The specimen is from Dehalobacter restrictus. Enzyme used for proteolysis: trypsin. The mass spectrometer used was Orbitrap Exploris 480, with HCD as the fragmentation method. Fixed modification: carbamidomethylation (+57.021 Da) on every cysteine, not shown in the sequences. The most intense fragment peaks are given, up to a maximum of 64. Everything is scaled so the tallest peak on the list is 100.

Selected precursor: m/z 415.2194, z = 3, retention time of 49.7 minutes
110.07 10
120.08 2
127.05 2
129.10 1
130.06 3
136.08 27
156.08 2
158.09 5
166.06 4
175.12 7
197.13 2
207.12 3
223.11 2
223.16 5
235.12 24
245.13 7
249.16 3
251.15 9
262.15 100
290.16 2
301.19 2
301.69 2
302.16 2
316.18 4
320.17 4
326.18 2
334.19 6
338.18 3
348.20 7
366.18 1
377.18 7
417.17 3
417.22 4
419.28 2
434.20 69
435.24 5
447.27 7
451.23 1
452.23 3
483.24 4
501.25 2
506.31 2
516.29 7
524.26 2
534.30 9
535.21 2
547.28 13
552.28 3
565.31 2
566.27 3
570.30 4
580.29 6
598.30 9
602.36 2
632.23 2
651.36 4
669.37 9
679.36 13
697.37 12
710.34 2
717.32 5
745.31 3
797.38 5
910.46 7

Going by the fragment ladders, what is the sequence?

The neutral mass of the precursor (m/z 415.2194, 3+) is 1242.636 Da.

y ladder, read from the C-terminal end, beginning with water plus a proton (19.018):
y1 175.12: +156.10 = R
y2 262.15: +87.03 = S
y3 377.18: +115.03 = D
y4 434.20: +57.02 = G
y5 547.28: +113.08 = L/I
y6 710.34: +163.06 = Y
y7 797.38: +87.04 = S
y8 910.46: +113.08 = L/I
From the last y ion to the intact peptide (MH+): 333.18 = an unread stretch

b fragments, read from the N-terminus, starting with one proton (1.007):
b2 197.13: +196.12 = tentatively P + V, order unknown
b3 334.19: +137.06 = H
b4 447.27: +113.08 = L/I
b5 534.30: +87.03 = S
b6 697.37: +163.07 = Y

Sequence with mass gaps: {196.12}HLSYLGDSR. Leu and Ile weigh the same, so both are written L.

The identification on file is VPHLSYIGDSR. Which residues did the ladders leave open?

Gap 196.12 -> VP (196.121)
Peptide mass: 1242.636 Da (calculated).

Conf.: 0.99
Ions assigned: 175.12 is y1; 262.15 is y2; 377.18 is y3; 434.20 is y4; 547.28 is y5; 710.34 is y6; 797.38 is y7; 910.46 is y8; 524.26 is y9 2+; 197.13 is b2; 334.19 is b3; 447.27 is b4; 534.30 is b5; 697.37 is b6; 158.09 is y1-NH3; 245.13 is y2-NH3; 417.17 is y4-NH3; 316.18 is b3-H2O; 516.29 is b5-H2O; 679.36 is b6-H2O; 419.28 is a4; 506.31 is a5; 669.37 is a6; 207.12 is int PH-CO; 223.16 is int HL-CO; 235.12 is int PH; 251.15 is int HL; 320.17 is int HLS-H2O; 338.18 is int HLS; 348.20 is int PHL; 435.24 is int PHLS; 501.25 is int HLSY; 598.30 is int PHLSY; 110.07 is Imm-H; 136.08 is Imm-Y